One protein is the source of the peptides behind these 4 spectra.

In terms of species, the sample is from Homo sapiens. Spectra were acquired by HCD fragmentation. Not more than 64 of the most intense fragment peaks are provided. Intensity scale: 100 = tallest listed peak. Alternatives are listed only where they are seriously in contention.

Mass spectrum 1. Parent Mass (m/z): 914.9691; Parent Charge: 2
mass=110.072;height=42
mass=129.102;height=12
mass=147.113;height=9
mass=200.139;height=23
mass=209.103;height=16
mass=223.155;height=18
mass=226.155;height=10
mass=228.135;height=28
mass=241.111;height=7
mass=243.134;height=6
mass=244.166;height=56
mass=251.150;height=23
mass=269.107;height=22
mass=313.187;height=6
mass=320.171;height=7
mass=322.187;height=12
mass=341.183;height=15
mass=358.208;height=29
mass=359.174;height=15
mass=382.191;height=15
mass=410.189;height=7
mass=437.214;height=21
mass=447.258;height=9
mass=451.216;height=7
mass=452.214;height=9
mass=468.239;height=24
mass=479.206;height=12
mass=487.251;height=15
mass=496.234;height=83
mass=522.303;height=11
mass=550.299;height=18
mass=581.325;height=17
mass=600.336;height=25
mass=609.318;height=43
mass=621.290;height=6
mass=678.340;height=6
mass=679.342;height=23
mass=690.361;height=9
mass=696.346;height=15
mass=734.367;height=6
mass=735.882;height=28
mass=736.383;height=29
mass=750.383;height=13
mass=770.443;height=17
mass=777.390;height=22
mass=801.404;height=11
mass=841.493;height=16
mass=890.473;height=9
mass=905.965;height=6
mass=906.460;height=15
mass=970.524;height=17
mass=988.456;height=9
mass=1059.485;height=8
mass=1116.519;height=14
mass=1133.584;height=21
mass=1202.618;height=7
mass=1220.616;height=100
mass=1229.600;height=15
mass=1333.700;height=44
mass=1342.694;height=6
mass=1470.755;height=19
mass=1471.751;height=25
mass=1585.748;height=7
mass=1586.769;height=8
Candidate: NLMHISYEAGILENPK (confidence 99%)
What each peak is: y1 at 147.113; y2 at 244.166; y3 at 358.208; y4 at 487.251; y5 at 600.336; y7 at 770.443; y9 at 970.524; y10 at 1133.584; y11 at 1220.616; y12 at 1333.700; y13 at 1470.755; y13++ at 735.882; y14++ at 801.404; b2 at 228.135; b3 at 359.174; b4 at 496.234; b5 at 609.318; b6 at 696.346; b8 at 988.456; b9 at 1059.485; b10 at 1116.519; b11 at 1229.600; b12 at 1342.694; y1-H2O at 129.102; y2-H2O at 226.155; y3-NH3 at 341.183; b4-NH3 at 479.206; b6-H2O at 678.340; a2 at 200.139; a4 at 468.239; a5 at 581.325; precursor-H2O++ at 905.965; precursor-NH3++ at 906.460; int HI-CO at 223.155; int MH-CO at 241.111; int LE at 243.134; int HI at 251.150; int MH at 269.107; int LMH at 382.191; H immonium at 110.072; y13++ M+1 at 736.383; y13 M+1 at 1471.751

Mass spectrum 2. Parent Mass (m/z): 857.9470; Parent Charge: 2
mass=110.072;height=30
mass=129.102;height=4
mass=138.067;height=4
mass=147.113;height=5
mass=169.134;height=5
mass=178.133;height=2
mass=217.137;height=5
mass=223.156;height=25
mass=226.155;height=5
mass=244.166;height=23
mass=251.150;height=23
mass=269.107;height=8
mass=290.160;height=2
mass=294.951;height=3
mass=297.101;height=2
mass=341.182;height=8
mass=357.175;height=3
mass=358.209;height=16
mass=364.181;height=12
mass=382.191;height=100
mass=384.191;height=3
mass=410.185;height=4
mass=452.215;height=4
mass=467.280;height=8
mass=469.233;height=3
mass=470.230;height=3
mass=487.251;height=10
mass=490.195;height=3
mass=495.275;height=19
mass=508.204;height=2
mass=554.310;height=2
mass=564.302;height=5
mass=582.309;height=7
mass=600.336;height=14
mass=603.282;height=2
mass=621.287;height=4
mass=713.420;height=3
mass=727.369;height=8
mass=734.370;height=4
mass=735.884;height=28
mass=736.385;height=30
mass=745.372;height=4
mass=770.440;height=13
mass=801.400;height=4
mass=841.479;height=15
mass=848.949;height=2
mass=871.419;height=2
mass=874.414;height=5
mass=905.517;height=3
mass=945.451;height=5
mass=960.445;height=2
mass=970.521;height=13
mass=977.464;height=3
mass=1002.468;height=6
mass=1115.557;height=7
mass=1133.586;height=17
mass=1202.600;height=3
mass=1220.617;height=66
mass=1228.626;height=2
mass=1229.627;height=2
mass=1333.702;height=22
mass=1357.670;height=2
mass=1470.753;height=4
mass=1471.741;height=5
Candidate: LMHISYEAGILENPK (confidence 99%)
What each peak is: y1 at 147.113; y2 at 244.166; y3 at 358.209; y4 at 487.251; y5 at 600.336; y6 at 713.420; y7 at 770.440; y8 at 841.479; y9 at 970.521; y10 at 1133.586; y11 at 1220.617; y12 at 1333.702; y13 at 1470.753; y13++ at 735.884; y14++ at 801.400; b3 at 382.191; b4 at 495.275; b5 at 582.309; b6 at 745.372; b7 at 874.414; b8 at 945.451; b9 at 1002.468; b10 at 1115.557; y1-H2O at 129.102; y2-H2O at 226.155; y3-NH3 at 341.182; y4-NH3 at 470.230; y11-H2O at 1202.600; b3-H2O at 364.181; b5-H2O at 564.302; a2 at 217.137; a4 at 467.280; a5 at 554.310; int HI-CO at 223.156; int HI at 251.150; int MH at 269.107; int LEN at 357.175; H immonium at 110.072; y13++ M+1 at 736.385

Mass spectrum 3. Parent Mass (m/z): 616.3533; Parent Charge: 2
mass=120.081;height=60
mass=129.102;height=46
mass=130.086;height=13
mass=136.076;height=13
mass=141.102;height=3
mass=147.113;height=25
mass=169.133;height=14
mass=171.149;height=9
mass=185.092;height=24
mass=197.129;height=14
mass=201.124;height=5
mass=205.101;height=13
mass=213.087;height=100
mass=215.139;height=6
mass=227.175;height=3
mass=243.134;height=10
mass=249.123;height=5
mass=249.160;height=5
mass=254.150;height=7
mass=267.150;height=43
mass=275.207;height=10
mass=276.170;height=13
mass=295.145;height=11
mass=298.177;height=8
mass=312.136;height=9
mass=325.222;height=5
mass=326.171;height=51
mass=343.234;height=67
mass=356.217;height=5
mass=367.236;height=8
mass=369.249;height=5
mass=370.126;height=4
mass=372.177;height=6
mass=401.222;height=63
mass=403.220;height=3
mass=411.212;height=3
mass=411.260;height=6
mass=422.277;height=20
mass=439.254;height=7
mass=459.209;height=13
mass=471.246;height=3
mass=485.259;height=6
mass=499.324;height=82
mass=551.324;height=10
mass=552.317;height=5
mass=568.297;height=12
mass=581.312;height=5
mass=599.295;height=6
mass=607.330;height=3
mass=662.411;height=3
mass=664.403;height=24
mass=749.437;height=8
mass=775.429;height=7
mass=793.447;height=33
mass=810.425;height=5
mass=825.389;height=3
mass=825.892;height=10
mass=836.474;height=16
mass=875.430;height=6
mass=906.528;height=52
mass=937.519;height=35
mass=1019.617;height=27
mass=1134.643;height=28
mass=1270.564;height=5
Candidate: PDILEIEFKK (confidence 99%)
What each peak is: y1 at 147.113; y2 at 275.207; y3 at 422.277; y4 at 551.324; y5 at 664.403; y6 at 793.447; y7 at 906.528; y8 at 1019.617; y9 at 1134.643; b2 at 213.087; b3 at 326.171; b4 at 439.254; b5 at 568.297; b7 at 810.425; y1-H2O at 129.102; y1-NH3 at 130.086; y6-H2O at 775.429; a2 at 185.092; a3 at 298.177; a4 at 411.260; int LE-CO at 215.139; int IL at 227.175; int LE at 243.134; int FK at 276.170; int ILE at 356.217; int EIE at 372.177; int DILE at 471.246; int LEIE at 485.259; F immonium at 120.081

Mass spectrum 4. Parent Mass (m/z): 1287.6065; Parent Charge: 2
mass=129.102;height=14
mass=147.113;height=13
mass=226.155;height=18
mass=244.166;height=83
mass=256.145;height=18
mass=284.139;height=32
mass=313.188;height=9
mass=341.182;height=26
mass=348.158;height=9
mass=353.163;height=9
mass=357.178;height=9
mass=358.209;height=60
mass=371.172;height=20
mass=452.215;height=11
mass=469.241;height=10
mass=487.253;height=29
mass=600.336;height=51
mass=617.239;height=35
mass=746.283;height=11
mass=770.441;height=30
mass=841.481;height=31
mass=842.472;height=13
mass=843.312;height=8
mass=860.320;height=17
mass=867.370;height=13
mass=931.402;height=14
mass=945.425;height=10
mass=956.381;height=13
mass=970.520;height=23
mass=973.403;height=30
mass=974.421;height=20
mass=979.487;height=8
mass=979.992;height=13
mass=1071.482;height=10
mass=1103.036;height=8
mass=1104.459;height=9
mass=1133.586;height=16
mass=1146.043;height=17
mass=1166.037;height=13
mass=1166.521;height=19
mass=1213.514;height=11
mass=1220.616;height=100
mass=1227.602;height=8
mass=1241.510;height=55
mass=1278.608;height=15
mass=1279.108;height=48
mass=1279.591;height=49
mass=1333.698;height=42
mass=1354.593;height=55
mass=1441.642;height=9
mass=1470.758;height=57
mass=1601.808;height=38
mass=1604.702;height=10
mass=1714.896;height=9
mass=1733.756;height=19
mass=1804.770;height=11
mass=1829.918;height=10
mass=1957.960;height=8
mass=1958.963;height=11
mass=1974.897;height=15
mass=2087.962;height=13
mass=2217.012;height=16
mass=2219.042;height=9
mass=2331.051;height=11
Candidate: PWSMDENLMHISYEAGILENPK (confidence 99%)
What each peak is: y1 at 147.113; y2 at 244.166; y3 at 358.209; y4 at 487.253; y5 at 600.336; y7 at 770.441; y8 at 841.481; y9 at 970.520; y10 at 1133.586; y11 at 1220.616; y12 at 1333.698; y13 at 1470.758; y14 at 1601.808; y15 at 1714.896; y17 at 1957.960; y17++ at 979.487; y20++ at 1146.043; b2 at 284.139; b3 at 371.172; b5 at 617.239; b6 at 746.283; b7 at 860.320; b8 at 973.403; b9 at 1104.459; b10 at 1241.510; b11 at 1354.593; b12 at 1441.642; b13 at 1604.702; b14++ at 867.370; b15 at 1804.770; b16++ at 931.402; b17 at 1974.897; b18 at 2087.962; b19 at 2217.012; b20 at 2331.051; b20++ at 1166.037; y1-H2O at 129.102; y2-H2O at 226.155; y3-NH3 at 341.182; y4-H2O at 469.241; b3-H2O at 353.163; b8-NH3 at 956.381; a2 at 256.145; a10 at 1213.514; precursor-H2O++ at 1278.608; precursor-NH3++ at 1279.108; int ENL at 357.178; y17++ M+1 at 979.992; y17 M+1 at 1958.963

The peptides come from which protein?
Argininosuccinate synthase (ASS1, P00966).

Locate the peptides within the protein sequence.
PWSMDENLMHISYEAGILENPK (178-199), NLMHISYEAGILENPK (184-199), LMHISYEAGILENPK (185-199), PDILEIEFKK (220-229).

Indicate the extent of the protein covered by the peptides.
The coverage comes to 32 of 412 residues, or 8%.